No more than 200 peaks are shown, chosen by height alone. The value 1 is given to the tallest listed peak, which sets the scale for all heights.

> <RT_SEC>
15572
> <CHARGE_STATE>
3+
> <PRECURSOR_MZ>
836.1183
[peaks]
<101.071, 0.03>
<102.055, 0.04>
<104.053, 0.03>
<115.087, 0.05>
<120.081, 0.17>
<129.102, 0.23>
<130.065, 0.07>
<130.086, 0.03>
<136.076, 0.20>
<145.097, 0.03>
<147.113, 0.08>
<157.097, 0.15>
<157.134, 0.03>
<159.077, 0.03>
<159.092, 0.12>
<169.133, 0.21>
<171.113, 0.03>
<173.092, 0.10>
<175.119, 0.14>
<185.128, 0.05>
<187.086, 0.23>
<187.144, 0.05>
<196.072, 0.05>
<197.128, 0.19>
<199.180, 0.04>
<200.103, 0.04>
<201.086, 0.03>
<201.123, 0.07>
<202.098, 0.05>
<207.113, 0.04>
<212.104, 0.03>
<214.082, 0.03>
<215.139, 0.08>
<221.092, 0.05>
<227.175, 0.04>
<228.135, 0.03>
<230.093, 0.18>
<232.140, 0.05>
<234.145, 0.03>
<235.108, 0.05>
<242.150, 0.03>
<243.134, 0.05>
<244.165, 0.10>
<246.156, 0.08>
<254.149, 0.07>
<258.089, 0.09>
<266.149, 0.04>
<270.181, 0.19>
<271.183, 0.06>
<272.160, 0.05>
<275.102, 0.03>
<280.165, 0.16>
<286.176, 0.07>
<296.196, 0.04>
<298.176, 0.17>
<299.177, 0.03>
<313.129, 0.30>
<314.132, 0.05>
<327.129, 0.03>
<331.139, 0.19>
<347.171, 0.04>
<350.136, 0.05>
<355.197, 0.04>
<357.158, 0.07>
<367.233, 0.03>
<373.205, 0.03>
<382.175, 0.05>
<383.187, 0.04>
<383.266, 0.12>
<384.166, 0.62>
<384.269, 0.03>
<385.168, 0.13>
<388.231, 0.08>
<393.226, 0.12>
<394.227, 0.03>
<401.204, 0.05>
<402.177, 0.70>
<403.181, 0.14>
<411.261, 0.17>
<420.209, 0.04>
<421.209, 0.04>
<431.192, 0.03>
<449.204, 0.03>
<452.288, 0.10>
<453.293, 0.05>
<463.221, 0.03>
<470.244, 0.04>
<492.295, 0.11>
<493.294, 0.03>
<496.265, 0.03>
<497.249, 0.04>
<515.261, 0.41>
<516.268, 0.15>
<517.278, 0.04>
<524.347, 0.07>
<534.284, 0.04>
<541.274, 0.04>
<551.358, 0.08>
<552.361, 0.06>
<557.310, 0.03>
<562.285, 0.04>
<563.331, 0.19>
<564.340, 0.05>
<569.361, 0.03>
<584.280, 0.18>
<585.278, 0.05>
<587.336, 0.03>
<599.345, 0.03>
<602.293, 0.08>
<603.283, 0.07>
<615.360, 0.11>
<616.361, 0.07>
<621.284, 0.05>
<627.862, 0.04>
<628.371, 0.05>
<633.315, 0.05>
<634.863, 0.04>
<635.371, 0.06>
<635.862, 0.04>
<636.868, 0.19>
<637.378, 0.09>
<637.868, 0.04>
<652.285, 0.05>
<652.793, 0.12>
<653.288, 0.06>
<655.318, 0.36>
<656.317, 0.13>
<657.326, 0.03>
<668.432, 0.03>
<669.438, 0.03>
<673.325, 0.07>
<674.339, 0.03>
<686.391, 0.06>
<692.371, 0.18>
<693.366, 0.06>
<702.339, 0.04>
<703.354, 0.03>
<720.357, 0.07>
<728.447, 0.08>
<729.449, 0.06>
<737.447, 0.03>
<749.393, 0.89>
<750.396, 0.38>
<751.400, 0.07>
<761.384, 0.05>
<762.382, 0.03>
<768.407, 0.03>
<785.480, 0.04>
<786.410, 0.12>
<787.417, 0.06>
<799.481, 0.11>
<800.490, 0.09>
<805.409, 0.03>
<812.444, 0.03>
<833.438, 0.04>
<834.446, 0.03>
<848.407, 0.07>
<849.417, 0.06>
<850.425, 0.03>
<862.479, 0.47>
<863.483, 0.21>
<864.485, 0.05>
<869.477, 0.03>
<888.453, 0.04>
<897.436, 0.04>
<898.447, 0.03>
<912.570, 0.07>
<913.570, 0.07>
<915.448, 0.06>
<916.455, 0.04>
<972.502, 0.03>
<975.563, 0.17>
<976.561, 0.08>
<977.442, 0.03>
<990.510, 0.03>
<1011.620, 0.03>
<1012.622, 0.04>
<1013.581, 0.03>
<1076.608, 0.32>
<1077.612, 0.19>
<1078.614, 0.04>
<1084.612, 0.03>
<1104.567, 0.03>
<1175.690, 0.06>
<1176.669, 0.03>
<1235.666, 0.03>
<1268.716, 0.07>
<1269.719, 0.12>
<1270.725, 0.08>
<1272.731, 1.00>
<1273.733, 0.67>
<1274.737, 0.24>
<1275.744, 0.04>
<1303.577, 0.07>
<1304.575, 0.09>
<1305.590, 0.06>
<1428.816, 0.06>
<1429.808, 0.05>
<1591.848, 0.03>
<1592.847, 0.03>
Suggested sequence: (+43.01)-WTAISALEYGVPVTLIGEAVFAR
Probability correct: 0.99
Modified residues: carbamylation on the N-terminus | Molecular formula: C117H180N28O33 | Calculated monoisotopic mass: 2505.3268 Da | Mass error: +2.5 ppm | Matched intensity: 70%
Peaks accounted for: [(1272.731, "y12+"), (749.393, "y7+"), (402.177, "b3+"), (1273.733, "y12+ M+1"), (384.166, "b3-H2O+"), (862.479, "y8+"), (515.261, "b4+"), (750.396, "y7+ M+1"), (655.318, "b6-H2O+"), (1076.608, "y10+"), (313.129, "b2-H2O+"), (1274.737, "y12+ M+2"), (129.102, "GV-CO internal"), (169.133, "VP-CO internal"), (863.483, "y8+ M+1"), (136.076, "Imm-Y"), (563.331, "y5+"), (1077.612, "y10+ M+1"), (197.128, "VP internal"), (331.139, "b2+"), (636.868, "y12++"), (230.093, "b1+"), (584.280, "b5-H2O+"), (692.371, "y6+"), (120.081, "Imm-F"), (298.176, "PVT internal"), (975.563, "y9+"), (411.261, "PVTL internal"), (280.165, "PVT-H2O internal"), (157.097, "GV internal"), (516.268, "b4+ M+1"), (175.119, "y1+"), (403.181, "b3+ M+1"), (385.168, "b3-H2O+ M+1"), (656.317, "b6-H2O+ M+1"), (159.092, "Imm-W"), (393.226, "y3+"), (786.410, "b7+"), (492.295, "y4+"), (173.092, "TA internal"), (602.293, "b5+"), (976.561, "y9+ M+1"), (246.156, "y2+"), (215.139, "TL internal"), (286.176, "TAI internal"), (673.325, "b6+"), (524.347, "PVTLI internal"), (751.400, "y7+ M+2"), (254.149, "GVP internal"), (201.123, "IS internal"), (1428.816, "y14+"), (787.417, "b7+ M+1"), (915.448, "b8+"), (1175.690, "y11+"), (1429.808, "y14+ M+1"), (243.134, "LE internal"), (272.160, "AIS internal"), (187.144, "TL-CO internal"), (864.485, "y8+ M+2"), (221.092, "YG internal"), (585.278, "b5-H2O+ M+1"), (202.098, "a1+"), (314.132, "b2-H2O+ M+1"), (401.204, "SALE internal"), (350.136, "EYG internal"), (185.128, "AI internal"), (199.180, "LI-CO internal"), (1078.614, "y10+ M+2"), (627.862, "y12-H2O++"), (897.436, "b8-H2O+"), (1275.744, "y12+ M+3"), (102.055, "Imm-E"), (227.175, "LI internal"), (916.455, "b8+ M+1"), (296.196, "VPV internal"), (497.249, "b4-H2O+"), (201.086, "EA internal"), (299.177, "PVT internal M+1"), (449.204, "EYGV internal"), (171.113, "IG internal"), (157.134, "AI-CO internal"), (493.294, "y4+ M+1"), (145.097, "TA-CO internal"), (463.221, "LEYG internal"), (159.077, "SA internal"), (768.407, "b7-H2O+"), (394.227, "y3+ M+1"), (657.326, "b6-H2O+ M+2"), (373.205, "TAIS internal"), (898.447, "b8-H2O+ M+1")]

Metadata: Biological source: Homo sapiens. Recorded for this sample: material: cell line; strain: KURAMOCHI. Proteolytic enzyme: trypsin. Fragmentation: HCD.